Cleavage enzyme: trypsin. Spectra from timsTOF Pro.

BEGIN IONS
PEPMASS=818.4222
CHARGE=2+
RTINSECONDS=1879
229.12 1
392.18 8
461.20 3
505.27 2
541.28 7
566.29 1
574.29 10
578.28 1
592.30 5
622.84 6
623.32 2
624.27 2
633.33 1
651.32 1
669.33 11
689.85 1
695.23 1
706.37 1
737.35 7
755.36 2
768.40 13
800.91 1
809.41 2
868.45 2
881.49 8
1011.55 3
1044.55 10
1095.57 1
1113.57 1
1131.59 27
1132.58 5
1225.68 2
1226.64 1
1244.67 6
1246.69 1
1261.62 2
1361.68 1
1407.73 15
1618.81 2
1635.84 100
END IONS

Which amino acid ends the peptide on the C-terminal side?
Lysine (K)

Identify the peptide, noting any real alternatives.
DLYLSYLVQHEQK [0.99]

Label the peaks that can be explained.
1635.84 precursor | 1131.59 y9 | 1407.73 y11 | 768.40 y6 | 669.33 y5 | 1044.55 y8 | 574.29 b5-H2O | 881.49 y7 | 392.18 b3 | 541.28 y4 | 737.35 b6-H2O | 622.84 y10++ | 1244.67 y10 | 592.30 b5 | 868.45 b7 | 755.36 b6 | 809.41 precursor-H2O++ | 505.27 b4 | 651.32 y5-H2O | 1113.57 y9-H2O | 1361.68 b11 | 1226.64 y10-H2O | 566.29 y9++ | 1095.57 b9

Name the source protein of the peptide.
Calreticulin (L914_03339, W2NYX4), residues 125 to 137 (shared; other genes: 3).

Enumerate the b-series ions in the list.
b3, b4, b5, b6, b7, b9 and b11.

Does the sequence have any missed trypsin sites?
No missed sites.

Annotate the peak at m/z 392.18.
The identity of the m/z 392.18 peak is b3: the first 3 residues (DLY), charge 1+.